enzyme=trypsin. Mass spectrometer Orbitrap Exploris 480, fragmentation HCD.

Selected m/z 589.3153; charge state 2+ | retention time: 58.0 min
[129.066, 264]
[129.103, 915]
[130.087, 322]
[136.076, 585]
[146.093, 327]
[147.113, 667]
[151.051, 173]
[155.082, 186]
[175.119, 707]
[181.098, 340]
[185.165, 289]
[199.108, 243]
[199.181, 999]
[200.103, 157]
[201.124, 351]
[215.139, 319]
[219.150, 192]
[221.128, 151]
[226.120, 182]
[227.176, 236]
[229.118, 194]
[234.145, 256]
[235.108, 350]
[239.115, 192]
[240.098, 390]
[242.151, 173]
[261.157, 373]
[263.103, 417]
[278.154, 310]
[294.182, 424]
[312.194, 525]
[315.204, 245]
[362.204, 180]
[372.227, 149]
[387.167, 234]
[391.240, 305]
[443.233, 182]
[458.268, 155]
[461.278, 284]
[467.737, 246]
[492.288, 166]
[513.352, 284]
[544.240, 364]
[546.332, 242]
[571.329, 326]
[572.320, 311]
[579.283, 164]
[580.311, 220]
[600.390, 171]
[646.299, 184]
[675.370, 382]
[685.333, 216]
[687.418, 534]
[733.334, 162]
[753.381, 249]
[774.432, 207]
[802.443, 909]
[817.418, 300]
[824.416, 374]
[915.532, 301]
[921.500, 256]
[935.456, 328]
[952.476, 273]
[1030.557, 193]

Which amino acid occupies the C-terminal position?
Arginine, symbol R.

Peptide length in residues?
It contains 10 residues.

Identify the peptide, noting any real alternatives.
FDIDSSPIKR
Confidence in the match: firm

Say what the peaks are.
175.119  y1
235.108  a2
263.103  b2
458.268  y8^2+
513.352  y4
580.311  parent-18^2+
600.390  y5
687.418  y6
802.443  y7
915.532  y8
1030.557  y9